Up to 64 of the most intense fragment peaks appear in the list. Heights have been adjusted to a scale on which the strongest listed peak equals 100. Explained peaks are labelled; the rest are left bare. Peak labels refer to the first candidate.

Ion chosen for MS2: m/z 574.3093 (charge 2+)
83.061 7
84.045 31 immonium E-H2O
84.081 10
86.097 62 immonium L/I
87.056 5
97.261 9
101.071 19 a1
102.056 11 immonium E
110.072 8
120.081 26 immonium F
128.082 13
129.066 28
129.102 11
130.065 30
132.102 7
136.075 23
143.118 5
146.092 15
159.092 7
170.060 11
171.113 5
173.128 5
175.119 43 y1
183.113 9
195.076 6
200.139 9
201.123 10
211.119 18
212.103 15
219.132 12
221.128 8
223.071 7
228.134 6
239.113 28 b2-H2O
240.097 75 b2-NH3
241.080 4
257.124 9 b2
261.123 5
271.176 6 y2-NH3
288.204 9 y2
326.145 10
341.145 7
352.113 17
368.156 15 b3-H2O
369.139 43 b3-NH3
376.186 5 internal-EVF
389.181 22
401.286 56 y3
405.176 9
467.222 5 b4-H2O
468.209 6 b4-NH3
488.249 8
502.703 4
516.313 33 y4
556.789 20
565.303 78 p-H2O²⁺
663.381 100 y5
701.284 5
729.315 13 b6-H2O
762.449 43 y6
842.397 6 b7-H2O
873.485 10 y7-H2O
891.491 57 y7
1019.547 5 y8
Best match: QQEVFDLIR (confident, 99%)
PTMs: none; Chemical formula: C51H82N14O16; Calculated monoisotopic mass: 1146.6033 Da; Mass error: +0.6 ppm; Backbone bonds with an ion: 8 of 8; Precursor neutral mass: 1146.604 Da; Stretches of unproven order: none

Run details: The proteins had been digested by trypsin. Fragmented using HCD.